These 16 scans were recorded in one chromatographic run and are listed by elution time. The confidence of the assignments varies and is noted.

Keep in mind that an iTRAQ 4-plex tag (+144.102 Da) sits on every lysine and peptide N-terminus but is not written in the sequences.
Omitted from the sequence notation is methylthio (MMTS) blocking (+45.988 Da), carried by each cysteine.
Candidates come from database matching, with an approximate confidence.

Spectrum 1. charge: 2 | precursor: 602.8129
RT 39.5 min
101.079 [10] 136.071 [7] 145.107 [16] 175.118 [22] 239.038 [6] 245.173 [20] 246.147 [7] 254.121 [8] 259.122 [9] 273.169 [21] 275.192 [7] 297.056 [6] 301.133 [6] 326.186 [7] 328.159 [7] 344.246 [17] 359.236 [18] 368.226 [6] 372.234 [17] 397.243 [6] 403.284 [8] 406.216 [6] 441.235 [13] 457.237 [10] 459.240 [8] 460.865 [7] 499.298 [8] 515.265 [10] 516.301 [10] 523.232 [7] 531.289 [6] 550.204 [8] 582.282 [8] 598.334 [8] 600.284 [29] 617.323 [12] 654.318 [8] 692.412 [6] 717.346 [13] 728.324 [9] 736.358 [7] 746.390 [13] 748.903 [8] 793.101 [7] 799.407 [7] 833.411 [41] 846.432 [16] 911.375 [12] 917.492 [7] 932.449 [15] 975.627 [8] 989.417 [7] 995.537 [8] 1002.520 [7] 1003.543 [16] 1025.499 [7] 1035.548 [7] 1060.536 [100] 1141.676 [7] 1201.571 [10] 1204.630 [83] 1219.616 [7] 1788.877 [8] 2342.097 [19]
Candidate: GAVSEEEALR (fair, 80%)
Labelled peaks: y1 = 175.118 | y3 = 359.236 | y5 = 617.323 | y7 = 833.411 | b2 = 273.169 | b3 = 372.234 | b6 = 717.346 | a2 = 245.173 | a3 = 344.246 | p = 1204.630 | cleaved tag = 145.107

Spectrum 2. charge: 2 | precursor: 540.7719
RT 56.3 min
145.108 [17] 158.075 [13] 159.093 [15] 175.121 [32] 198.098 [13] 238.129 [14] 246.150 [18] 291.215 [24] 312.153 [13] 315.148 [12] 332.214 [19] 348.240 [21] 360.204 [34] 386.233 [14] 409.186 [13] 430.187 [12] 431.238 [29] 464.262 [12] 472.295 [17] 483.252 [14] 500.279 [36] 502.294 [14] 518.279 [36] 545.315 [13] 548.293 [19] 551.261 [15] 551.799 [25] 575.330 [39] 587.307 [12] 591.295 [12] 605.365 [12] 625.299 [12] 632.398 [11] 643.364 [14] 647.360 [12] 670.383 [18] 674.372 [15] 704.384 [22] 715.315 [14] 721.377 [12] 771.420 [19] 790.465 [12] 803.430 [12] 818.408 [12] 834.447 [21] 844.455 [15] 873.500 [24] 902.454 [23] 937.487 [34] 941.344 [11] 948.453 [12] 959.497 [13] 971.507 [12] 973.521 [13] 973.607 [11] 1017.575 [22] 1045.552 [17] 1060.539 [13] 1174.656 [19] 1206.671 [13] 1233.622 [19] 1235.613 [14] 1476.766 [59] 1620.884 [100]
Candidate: unknown

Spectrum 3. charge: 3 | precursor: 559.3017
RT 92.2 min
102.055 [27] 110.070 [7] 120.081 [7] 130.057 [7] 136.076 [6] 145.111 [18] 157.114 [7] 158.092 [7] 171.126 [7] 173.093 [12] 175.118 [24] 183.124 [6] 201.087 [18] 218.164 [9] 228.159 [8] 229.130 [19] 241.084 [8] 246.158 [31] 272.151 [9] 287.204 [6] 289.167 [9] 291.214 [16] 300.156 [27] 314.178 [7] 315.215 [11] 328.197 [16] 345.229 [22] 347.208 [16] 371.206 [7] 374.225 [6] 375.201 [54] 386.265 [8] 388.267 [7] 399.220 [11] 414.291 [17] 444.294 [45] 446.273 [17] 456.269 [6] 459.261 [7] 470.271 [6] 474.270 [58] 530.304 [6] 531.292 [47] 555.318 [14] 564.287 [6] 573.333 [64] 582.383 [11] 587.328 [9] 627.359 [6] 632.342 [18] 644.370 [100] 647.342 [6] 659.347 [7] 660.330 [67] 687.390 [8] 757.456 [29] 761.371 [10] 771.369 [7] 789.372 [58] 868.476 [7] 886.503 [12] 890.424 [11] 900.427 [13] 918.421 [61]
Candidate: no peptide assigned
Seems to contain ions of: TEVGEEEIAEVVAR [z=3] - y1 = 175.118 | y2 = 246.158 | b2 = 375.201 | y4 = 444.294 | b3 = 474.270 | b4 = 531.292 | y5 = 573.333 | y6 = 644.370 | b5 = 660.330 | y7 = 757.456 | b6 = 789.372 | y8 = 886.503 | b7 = 918.421

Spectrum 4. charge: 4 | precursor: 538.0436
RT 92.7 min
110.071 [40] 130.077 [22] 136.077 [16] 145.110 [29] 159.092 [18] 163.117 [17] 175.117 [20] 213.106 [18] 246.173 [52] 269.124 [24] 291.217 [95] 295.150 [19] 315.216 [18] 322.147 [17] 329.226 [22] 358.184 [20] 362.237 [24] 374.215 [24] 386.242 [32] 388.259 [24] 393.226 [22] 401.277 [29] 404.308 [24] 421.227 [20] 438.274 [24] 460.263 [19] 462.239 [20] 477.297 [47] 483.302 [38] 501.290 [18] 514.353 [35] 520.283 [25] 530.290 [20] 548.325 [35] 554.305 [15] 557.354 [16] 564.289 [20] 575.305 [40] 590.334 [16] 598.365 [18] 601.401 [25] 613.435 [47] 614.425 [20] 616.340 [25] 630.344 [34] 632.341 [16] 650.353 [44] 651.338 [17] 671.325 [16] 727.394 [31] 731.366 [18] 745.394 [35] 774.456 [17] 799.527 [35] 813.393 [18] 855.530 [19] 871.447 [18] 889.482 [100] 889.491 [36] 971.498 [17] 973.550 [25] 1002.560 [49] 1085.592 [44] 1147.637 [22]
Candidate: EVEKDIM[+15.9949]LPNGAAWK (good, 90%)
Modified residues: oxidation on M7
Molecular formula: C88[13C]9H157N22[15N]3O27S
Theoretical neutral mass: 2148.1614 Da
Order not shown by the fragments: E1-K4, L8-A12
Labelled peaks: y1 = 291.217 | y2 = 477.297 | y3 = 548.325 | b4 = 774.456 | b5 = 889.491 | b6 = 1002.560 | b7 2+ = 575.305 | y2-NH3 = 460.263 | internal PNG = 269.124 | internal VEKD = 616.340 | imm. W = 159.092 | cleaved tag = 145.110

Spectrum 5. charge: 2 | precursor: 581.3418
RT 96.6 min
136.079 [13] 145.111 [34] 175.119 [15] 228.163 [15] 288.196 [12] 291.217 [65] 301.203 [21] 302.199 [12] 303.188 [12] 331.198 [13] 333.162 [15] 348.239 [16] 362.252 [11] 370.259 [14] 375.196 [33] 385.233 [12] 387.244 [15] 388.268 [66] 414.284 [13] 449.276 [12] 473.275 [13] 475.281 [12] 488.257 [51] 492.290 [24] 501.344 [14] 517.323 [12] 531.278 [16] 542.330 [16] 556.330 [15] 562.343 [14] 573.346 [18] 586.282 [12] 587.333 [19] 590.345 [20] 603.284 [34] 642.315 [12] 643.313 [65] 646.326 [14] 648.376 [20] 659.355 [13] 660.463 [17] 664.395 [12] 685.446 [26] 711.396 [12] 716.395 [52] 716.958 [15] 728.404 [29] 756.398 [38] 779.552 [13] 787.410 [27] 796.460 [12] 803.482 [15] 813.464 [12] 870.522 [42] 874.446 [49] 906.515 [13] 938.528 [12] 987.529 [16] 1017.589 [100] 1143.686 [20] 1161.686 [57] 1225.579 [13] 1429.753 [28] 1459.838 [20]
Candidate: FGQLVANLR (fair, 65%)
Labelled peaks: y1 = 175.119 | y4 = 473.275 | y6 = 685.446 | y8 = 870.522 | b4 = 590.345 | y7-NH3 = 796.460 | p = 1161.686 | cleaved tag = 145.111

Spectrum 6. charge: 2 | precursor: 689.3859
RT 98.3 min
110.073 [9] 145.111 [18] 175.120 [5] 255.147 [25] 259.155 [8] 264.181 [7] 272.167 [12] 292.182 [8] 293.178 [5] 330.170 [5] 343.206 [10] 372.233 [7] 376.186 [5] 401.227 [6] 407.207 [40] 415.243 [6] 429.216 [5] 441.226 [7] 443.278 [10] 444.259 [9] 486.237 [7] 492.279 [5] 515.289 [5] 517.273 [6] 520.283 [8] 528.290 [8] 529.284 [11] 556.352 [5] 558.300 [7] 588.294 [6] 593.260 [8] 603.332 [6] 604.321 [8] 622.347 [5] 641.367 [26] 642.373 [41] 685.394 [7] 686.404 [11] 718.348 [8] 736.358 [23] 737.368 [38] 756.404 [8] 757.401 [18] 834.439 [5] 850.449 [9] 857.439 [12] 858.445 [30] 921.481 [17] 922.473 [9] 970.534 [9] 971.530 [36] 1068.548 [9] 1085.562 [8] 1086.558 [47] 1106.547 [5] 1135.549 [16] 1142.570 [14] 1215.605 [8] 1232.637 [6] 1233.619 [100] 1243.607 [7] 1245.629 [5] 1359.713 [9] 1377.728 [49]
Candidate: not identified

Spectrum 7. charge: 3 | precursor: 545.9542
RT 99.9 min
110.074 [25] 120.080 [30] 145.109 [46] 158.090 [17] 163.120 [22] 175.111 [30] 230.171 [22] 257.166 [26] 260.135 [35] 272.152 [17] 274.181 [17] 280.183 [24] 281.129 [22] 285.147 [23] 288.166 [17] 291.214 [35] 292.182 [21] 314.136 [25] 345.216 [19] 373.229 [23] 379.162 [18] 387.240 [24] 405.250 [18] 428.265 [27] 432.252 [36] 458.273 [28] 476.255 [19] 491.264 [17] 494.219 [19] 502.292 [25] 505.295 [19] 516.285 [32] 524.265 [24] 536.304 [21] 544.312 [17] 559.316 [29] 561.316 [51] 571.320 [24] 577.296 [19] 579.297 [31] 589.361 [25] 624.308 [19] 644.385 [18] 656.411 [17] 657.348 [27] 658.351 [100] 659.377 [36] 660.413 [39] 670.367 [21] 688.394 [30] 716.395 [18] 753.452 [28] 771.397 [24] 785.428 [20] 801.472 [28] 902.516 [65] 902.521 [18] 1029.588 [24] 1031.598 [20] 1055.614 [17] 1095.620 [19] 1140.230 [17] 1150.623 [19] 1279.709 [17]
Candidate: no confident match

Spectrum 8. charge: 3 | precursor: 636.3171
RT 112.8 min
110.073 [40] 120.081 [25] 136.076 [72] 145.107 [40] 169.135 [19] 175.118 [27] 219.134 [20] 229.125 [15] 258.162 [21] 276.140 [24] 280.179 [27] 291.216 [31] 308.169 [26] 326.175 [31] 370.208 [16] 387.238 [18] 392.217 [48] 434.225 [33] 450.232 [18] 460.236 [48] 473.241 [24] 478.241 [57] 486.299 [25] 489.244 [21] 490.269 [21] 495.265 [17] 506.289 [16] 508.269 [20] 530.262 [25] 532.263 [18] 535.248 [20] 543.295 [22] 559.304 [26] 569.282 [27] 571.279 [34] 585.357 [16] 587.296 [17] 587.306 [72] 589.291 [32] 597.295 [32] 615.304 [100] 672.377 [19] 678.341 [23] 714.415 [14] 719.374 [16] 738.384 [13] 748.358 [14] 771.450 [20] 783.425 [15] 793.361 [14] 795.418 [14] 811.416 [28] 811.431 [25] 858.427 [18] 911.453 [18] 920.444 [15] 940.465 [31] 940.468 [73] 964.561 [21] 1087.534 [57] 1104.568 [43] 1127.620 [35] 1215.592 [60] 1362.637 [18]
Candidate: WEVLGEAATQAEMTAR (tentative, 45%)
Labelled peaks: y1 = 175.118 | y4 = 478.241 | b2 = 460.236 | b3 = 559.304 | b4 = 672.377 | b6 = 858.427 | y2-NH3 = 229.125 | b7-H2O = 911.453 | cleaved tag = 145.107

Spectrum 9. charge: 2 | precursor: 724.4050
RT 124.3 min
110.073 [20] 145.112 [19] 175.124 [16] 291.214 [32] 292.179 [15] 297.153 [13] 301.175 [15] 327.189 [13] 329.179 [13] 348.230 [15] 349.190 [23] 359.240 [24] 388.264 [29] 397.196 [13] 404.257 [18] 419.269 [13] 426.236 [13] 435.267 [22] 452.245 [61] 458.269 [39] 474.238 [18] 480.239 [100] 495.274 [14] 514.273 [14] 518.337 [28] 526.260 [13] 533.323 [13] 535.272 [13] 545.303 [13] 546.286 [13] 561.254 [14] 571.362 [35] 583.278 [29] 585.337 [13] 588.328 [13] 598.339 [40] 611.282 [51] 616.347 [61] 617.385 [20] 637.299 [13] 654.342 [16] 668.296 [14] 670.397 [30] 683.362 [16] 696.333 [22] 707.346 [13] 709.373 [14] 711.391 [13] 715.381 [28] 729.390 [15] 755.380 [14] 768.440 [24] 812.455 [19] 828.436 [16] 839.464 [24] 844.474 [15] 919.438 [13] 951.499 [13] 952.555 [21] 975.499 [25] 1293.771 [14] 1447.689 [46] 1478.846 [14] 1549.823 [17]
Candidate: unidentified

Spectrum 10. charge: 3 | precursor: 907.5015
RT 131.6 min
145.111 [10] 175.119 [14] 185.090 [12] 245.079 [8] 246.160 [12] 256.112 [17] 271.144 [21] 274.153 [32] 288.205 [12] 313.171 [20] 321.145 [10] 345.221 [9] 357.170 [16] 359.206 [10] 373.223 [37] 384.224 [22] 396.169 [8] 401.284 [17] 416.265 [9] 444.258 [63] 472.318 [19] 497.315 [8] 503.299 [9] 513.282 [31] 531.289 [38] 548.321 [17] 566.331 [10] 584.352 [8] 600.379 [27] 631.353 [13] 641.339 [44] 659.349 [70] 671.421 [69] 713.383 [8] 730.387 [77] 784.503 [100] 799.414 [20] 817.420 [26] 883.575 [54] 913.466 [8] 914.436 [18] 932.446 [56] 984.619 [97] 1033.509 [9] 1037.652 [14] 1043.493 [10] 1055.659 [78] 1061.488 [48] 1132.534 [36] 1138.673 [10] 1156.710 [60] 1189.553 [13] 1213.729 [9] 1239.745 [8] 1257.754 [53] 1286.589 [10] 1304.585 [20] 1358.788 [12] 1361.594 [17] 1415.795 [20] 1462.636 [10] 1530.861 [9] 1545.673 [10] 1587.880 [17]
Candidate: no reliable match

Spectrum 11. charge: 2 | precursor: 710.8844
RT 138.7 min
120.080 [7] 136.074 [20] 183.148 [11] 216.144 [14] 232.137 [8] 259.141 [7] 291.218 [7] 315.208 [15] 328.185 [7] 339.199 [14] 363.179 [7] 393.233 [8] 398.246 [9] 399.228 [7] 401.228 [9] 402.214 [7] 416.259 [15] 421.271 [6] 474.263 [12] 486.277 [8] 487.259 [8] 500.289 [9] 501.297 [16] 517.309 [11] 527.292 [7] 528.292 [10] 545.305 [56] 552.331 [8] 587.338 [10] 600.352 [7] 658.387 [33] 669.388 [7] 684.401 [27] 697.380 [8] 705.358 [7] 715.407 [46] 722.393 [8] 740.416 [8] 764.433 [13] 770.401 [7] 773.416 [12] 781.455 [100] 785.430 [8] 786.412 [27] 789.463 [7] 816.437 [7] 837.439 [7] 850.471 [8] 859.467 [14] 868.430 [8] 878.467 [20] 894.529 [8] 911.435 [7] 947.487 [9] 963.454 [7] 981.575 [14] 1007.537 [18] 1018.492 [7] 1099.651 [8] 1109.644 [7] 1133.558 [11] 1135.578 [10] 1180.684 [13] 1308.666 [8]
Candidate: no peptide assigned

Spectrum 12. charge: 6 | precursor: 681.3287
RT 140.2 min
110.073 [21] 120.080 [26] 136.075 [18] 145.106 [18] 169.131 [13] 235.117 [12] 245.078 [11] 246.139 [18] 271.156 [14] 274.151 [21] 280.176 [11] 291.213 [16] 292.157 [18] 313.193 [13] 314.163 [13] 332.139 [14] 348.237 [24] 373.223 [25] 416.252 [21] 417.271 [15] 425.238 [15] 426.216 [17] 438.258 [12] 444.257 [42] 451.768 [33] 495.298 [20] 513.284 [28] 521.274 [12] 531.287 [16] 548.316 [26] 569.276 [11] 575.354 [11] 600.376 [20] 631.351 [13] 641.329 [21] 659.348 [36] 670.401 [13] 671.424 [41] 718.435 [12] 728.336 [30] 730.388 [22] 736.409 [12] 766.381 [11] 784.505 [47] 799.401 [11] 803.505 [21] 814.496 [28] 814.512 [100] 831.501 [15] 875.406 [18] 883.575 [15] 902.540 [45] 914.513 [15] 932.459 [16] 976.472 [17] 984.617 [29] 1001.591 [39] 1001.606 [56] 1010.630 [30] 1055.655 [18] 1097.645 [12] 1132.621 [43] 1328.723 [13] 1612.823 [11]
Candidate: unidentified

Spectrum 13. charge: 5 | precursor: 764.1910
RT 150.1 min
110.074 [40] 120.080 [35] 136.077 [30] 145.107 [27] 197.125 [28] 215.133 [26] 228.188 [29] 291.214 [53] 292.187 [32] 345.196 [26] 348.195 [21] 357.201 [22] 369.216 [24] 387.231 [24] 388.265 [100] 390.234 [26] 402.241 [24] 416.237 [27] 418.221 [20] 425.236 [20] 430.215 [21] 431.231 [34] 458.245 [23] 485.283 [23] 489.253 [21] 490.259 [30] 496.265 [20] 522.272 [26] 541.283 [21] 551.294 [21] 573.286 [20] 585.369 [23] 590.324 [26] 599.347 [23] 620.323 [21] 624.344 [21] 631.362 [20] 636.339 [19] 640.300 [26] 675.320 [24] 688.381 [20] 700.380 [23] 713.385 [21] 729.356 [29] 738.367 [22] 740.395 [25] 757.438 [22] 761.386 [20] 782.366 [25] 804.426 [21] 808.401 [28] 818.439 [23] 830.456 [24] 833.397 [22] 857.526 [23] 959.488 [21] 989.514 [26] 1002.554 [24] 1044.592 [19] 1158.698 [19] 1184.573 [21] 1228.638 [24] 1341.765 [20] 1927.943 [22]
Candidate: unassigned

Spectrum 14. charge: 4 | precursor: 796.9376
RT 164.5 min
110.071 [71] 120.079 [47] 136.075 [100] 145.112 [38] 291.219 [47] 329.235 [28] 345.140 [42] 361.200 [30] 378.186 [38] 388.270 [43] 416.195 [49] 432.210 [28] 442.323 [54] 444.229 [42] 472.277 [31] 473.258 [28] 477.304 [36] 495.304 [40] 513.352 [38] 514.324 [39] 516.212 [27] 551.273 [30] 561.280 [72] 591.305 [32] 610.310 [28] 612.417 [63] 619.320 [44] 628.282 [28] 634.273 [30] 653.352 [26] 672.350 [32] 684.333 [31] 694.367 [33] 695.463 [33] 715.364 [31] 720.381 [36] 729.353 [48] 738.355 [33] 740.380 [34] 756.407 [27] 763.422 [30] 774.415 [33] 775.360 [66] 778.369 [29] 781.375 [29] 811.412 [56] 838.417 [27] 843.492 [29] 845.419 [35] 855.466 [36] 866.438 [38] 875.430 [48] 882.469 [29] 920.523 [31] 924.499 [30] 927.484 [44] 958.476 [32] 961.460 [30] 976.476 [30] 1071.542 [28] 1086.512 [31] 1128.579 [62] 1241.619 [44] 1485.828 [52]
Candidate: not identified

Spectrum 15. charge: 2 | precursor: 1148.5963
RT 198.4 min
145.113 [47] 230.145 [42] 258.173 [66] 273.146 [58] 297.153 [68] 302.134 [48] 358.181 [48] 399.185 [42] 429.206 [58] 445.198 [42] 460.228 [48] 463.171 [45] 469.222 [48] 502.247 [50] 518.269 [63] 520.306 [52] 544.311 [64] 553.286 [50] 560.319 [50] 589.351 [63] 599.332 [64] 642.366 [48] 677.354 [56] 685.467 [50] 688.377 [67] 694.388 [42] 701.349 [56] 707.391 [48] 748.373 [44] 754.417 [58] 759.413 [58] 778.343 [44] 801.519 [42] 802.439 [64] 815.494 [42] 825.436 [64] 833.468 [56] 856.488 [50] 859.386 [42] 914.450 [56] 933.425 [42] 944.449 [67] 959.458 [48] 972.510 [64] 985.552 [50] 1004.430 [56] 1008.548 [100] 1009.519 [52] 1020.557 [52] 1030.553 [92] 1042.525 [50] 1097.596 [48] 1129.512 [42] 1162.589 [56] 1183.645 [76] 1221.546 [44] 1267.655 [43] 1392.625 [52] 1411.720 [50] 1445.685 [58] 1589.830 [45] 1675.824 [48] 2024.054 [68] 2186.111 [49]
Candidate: unassigned

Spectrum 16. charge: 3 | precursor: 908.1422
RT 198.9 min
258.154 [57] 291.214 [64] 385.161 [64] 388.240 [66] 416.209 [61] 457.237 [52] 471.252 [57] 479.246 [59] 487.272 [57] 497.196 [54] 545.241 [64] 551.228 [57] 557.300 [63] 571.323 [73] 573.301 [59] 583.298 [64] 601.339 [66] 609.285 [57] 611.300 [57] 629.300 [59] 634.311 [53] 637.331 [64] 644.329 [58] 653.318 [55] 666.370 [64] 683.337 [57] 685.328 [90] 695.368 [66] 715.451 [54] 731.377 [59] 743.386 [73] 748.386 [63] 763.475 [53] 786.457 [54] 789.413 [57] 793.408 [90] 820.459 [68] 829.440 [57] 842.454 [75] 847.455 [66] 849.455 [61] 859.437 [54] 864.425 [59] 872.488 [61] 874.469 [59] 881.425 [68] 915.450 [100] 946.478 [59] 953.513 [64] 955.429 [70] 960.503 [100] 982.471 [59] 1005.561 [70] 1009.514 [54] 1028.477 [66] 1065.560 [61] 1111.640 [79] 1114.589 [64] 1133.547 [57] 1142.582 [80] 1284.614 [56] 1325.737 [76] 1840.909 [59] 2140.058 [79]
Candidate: unknown

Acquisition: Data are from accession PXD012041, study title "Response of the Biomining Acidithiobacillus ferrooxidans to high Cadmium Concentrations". Derived from Acidithiobacillus ferrooxidans ATCC 53993. Recorded for this sample: strain: ATCC 53993; material: cells; itraq mix: control (114), adapted to 100 mM CdSO4 (115), 60 min shock in 75 mM CdSO4 (116). enzyme=trypsin. Spectra were acquired on TripleTOF 5600.